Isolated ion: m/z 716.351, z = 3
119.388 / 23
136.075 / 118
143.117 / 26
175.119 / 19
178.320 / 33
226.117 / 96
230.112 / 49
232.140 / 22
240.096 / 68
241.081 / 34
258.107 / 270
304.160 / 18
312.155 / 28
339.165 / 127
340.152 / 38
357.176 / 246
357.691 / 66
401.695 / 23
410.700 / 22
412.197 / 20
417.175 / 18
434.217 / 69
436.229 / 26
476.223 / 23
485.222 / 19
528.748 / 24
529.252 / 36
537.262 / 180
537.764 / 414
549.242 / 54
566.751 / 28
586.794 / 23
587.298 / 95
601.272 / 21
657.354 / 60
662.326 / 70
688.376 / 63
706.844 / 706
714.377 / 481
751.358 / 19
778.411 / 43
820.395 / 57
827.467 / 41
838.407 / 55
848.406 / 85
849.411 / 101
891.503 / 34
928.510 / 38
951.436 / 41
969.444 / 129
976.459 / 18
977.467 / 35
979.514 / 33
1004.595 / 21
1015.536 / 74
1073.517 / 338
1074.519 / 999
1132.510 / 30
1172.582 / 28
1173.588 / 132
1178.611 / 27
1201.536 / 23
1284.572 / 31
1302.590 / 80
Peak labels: 136.075 = immonium Y, 175.119 = y1, 304.160 = y2, 357.691 = y6^2, 410.700 = b8-H2O^2, 436.229 = b4, 476.223 = b9-H2O^2, 485.222 = b9^2, 529.252 = y4-NH3, 566.751 = b10^2, 601.272 = b11-H2O^2, 714.377 = y6, 820.395 = b8-H2O, 827.467 = y7, 838.407 = b8, 849.411 = b16-NH3^2, 928.510 = y8, 951.436 = b9-H2O, 969.444 = b9, 1015.536 = y9, 1132.510 = b10, 1178.611 = y10, 1201.536 = b11-H2O, 1302.590 = b12-H2O
Suggested sequence: HNIALDSSMYSTIPALEER (99%)
Molecular formula: C92H147N25O32S
Bond coverage: 9 of 18
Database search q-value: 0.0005
Measured neutral mass: 2146.031 Da
Order not shown by the fragments: H1-A4, L5-S8, P14-E17

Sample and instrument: Species listed for the study: Yarrowia lipolytica and Rhodotorula toruloides. Recorded for this sample: strain: IFO0880; material: cells; method: label-free data-dependent acquisition, Orbitrap Fusion Lumos. The proteins had been digested by trypsin. Fragmentation = HCD.